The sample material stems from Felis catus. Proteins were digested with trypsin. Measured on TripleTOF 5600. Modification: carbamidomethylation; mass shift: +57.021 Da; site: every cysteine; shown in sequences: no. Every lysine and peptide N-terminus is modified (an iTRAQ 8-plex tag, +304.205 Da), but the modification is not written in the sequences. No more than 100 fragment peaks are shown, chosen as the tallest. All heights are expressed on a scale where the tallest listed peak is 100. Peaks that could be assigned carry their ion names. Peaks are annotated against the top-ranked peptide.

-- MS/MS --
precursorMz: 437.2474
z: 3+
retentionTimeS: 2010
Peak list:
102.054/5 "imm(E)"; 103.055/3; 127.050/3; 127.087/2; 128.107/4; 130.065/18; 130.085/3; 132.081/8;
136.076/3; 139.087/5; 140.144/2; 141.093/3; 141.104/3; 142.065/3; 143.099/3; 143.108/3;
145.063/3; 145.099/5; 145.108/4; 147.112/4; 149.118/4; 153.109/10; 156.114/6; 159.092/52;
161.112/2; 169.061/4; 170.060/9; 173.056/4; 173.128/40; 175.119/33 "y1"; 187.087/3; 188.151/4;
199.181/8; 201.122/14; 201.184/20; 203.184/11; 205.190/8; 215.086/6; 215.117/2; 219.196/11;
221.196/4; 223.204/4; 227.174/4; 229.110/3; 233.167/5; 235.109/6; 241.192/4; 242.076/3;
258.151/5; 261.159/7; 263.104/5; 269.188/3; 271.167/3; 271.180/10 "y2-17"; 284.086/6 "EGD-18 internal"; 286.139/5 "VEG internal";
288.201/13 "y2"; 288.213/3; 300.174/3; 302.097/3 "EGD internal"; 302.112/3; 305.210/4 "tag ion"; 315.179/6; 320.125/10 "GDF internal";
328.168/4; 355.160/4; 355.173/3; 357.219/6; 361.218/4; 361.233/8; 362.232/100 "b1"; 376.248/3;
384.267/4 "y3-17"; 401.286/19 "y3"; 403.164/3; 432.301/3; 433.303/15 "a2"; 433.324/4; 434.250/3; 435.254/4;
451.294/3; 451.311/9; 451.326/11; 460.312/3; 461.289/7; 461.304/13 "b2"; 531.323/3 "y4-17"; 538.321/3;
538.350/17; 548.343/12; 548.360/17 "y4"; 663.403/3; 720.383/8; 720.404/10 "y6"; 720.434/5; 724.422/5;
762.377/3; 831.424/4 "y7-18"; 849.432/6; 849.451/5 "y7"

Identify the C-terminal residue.
Arginine, i.e. R.

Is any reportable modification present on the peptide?
Modifications to report: none.

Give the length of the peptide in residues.
Length: 9 residues.

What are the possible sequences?
GVEGDFLIR
Confidence: 99%

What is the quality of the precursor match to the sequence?
The calculated value is m/z 437.2521, and the resulting error is -10.7 ppm.

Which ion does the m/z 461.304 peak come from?
mz=461.304; ion=b2; description=the first 2 residues (GV), charge 1+